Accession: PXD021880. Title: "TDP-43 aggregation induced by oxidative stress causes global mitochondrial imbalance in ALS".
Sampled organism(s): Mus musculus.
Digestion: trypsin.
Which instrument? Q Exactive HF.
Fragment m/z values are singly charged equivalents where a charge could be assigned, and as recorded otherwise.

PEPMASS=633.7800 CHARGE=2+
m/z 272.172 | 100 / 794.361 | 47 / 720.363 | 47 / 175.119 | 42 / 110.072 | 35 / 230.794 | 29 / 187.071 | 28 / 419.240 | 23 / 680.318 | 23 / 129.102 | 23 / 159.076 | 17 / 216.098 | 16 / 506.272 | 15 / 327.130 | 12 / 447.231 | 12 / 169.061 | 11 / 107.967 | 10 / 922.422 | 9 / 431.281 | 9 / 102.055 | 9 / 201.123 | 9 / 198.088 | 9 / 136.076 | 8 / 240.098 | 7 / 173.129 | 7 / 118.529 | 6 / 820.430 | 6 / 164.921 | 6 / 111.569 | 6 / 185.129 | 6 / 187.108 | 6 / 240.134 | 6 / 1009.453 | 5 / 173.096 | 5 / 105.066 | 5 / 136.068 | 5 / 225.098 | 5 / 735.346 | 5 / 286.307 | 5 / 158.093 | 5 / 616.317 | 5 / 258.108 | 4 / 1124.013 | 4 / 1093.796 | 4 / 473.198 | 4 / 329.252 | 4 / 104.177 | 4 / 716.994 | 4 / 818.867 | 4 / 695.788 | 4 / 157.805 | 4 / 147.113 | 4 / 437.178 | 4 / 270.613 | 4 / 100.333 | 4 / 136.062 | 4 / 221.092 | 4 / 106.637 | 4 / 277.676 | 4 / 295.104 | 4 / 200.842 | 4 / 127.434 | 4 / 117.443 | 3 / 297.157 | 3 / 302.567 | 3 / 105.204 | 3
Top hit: EGASQNC(pam)SFPR
Match confidence: 90%
Elemental formula: C51H79N17O19S | Calculated monoisotopic mass: 1265.5459 Da | Error: -0.3 ppm | Matched intensity: 52% | From protein: Coilin (Coil, Q5SU73) | Taxon: Mus musculus | Neutral mass: 1265.545 Da | Order taken from the database: E1-G2
What each peak is: 102.055 = a1 | 158.093 = y1-17 | 159.076 = a2 | 169.061 = b2-18 | 175.119 = y1 | 187.071 = b2 | 198.088 = internal SQ-18 | 216.098 = internal SQ | 240.098 = b3-18 | 258.108 = b3 | 272.172 = y2 | 327.130 = b4-18 | 419.240 = y3 | 473.198 = b5 | 506.272 = y4 | 680.318 = y5 | 794.361 = y6 | 922.422 = y7 | 1009.453 = y8